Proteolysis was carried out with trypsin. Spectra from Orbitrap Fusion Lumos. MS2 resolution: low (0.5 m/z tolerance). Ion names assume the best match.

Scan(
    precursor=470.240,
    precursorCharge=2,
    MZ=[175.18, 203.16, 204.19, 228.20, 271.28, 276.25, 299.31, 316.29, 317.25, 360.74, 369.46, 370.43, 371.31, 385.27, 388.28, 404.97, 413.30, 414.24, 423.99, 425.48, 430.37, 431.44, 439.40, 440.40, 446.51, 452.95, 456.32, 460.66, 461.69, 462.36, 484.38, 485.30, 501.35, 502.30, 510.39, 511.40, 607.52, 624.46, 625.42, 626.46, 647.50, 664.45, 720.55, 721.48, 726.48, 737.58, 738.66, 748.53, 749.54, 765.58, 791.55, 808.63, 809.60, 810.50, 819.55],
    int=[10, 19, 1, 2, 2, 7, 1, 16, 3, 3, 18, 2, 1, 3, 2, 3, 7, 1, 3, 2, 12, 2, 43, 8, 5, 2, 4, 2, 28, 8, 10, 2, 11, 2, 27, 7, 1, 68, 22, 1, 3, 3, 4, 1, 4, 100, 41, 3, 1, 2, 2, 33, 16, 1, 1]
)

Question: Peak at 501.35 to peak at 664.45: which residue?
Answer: Measured gap 163.10 versus residue mass 163.06: a match to tyrosine (Y).

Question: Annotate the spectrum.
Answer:
737.58,y6
624.46,y5
439.40,y3
738.66,y6 M+1
808.63,y7
461.69,p-H2O++
510.39,y4
625.42,y5 M+1
203.16,b2
369.46,y6++
316.29,b3
809.60,y7 M+1
430.37,b4
501.35,b5
484.38,b5-NH3
175.18,a2 or y1
440.40,y3 M+1
413.30,b4-NH3
276.25,y2
511.40,y4 M+1
720.55,y6-NH3
647.50,b6-NH3
404.97,y7++
748.53,b7-NH3
664.45,b6
485.30,b5-NH3 M+1
502.30,b5 M+1
431.44,b4 M+1
721.48,y6-NH3 M+1
414.24,b4-NH3 M+1
749.54,b7-NH3 M+1

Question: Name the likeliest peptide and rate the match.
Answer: MALNAYTR, 99%

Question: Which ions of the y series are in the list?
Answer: y2, y3, y4, y5, y6 and y7.

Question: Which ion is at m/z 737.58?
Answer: m/z 737.58 is identified as y6, representing the last 6 residues (LNAYTR), charge 1+.

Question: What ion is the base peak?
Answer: m/z 737.58 = y6; the last 6 residues (LNAYTR), charge 1+.